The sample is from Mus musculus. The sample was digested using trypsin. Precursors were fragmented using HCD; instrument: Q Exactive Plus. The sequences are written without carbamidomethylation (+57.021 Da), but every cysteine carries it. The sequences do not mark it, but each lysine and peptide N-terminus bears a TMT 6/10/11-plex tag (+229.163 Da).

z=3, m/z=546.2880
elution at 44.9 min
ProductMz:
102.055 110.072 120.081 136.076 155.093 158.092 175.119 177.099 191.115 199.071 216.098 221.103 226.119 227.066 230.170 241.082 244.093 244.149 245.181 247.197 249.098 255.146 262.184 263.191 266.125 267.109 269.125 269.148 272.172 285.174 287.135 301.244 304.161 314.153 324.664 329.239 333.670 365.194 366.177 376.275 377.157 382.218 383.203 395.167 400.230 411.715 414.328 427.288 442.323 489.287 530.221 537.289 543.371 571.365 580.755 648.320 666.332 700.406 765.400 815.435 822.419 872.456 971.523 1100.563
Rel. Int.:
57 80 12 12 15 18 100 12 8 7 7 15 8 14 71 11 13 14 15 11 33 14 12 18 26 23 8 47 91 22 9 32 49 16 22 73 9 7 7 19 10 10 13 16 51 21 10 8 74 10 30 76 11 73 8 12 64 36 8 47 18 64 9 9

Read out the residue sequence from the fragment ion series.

Since the precursor at m/z 546.2880 has charge 3+, its neutral mass is 1635.842 Da.

The y series goes from the C-terminus, and its starting value is water plus a proton (19.018):
y1 175.119: +156.101 = R
y2 272.172: +97.053 = P
y3 400.230: +128.058 = Q
y4 537.289: +137.059 = H
y5 666.332: +129.043 = E
y6 765.400: +99.068 = V
y7 822.419: +57.019 = G
MH+ - last y ion: 814.43 = an unassigned stretch

b ions in order from the N-terminus, measured from a proton (1.007):
b1 329.239: +328.232 = V with the terminal +229.16
b2 442.323: +113.084 = L/I
b3 571.365: +129.042 = E
b4 700.406: +129.041 = E
b5 815.435: +115.029 = a gap consistent with D
b6 872.456: +57.021 = G
b7 971.523: +99.067 = V
b8 1100.563: +129.040 = E

Partial sequence: VLEE{115.029}GVEHQPR. L = Leu or Ile.

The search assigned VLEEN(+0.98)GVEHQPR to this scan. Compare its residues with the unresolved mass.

115.029 Da is N(+0.98), whose residues add up to 115.027.
Peptide mass: 1635.842 Da (calculated).

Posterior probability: 99%
Peak assignments:
175.119 → y1
272.172 → y2
110.072 → H immonium
537.289 → y4
442.323 → b2
571.365 → b3
329.239 → b1
230.170 → cleaved tag
666.332 → y5
872.456 → b6
102.055 → E immonium
400.230 → y3
815.435 → b5
269.148 → y4++
700.406 → b4
249.098 → internal EH-H2O
301.244 → a1
266.125 → internal HQ
267.109 → internal EH
324.664 → y5-H2O++
411.715 → y7++
158.092 → y1-NH3
822.419 → y7
395.167 → internal EHQ
255.146 → y2-NH3
383.203 → y6++
648.320 → y5-H2O
543.371 → a3
382.218 → y3-H2O
377.157 → internal EHQ-H2O
414.328 → a2
1100.563 → b8
971.523 → b7
333.670 → y5++
226.119 → internal QP
765.400 → y6
366.177 → internal VEH